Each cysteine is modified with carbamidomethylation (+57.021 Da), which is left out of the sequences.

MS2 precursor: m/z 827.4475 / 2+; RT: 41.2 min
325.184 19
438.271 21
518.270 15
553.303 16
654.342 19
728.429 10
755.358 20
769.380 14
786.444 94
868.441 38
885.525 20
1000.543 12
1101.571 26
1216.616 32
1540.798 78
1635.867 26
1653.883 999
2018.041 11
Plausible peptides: {"LPNIDTDVPSNLSIR": 0.99}
Modifications: none | Chemical formula: C71H120N20O25 | Theoretical neutral mass: 1652.8733 Da | Precursor mass error: +4.3 ppm | Bonds covered: 7 of 14 | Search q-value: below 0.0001 | Neutral mass: 1652.880 Da | Residues whose order the peaks leave open: P2-N3, P9-R15
Matched peaks:
y7 786.44
y8 885.53
y9 1000.54
y10 1101.57
y11 1216.62
y14 1540.80
b3 325.18
b4 438.27
b5 553.30
b6 654.34
b7 769.38
b8 868.44
parent 1653.88

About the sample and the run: The material is from Flavobacterium johnsoniae. Enzyme: trypsin. MS/MS acquired on timsTOF Pro.